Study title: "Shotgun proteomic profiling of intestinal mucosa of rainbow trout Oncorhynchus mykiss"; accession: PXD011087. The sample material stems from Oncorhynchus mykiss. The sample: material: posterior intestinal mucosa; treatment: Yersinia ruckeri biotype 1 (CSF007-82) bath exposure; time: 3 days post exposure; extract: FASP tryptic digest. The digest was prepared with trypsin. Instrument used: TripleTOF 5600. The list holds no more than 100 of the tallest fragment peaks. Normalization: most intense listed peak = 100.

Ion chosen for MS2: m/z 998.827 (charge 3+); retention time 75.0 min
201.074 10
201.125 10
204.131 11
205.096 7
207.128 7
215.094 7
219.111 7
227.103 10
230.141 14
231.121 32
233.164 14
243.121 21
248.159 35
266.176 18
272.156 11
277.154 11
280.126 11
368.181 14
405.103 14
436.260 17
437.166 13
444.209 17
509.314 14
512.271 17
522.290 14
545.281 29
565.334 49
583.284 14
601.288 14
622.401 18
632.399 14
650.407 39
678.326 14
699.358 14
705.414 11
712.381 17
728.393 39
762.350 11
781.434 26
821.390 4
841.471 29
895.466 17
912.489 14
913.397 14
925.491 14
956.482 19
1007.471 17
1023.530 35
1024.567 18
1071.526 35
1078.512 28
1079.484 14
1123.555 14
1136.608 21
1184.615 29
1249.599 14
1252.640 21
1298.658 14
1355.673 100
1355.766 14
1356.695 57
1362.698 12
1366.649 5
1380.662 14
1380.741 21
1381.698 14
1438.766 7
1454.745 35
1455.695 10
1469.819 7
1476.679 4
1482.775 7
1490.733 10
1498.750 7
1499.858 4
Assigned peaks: 205.096: internal-GF | 248.159: y2 | 277.154: internal-LY | 405.103: internal-DEC[+57.0215] | 436.260: b4 | 512.271: b9++ | 565.334: y5 | 622.401: a6 | 650.407: b6 | 728.393: y6 | 762.350: b13-NH3++ | 781.434: b7 | 841.471: y7 | 895.466: b8 | 1023.530: b9 | 1071.526: y9 | 1136.608: b10 | 1184.615: y10 | 1298.658: y11 | 1355.673: y12 | 1362.698: b12-H2O | 1380.662: b12 | 1454.745: y13
Likeliest peptide: KHGITIMNQIDEC[+57.0215]VGNLDDLYGFLTK [0.99]
Backbone bonds with an ion: 16 of 25
Observed mass: 2993.459 Da
Residues the ladder does not order: K1-I4, T5-I6, D11-E12, G22-L24, T25-K26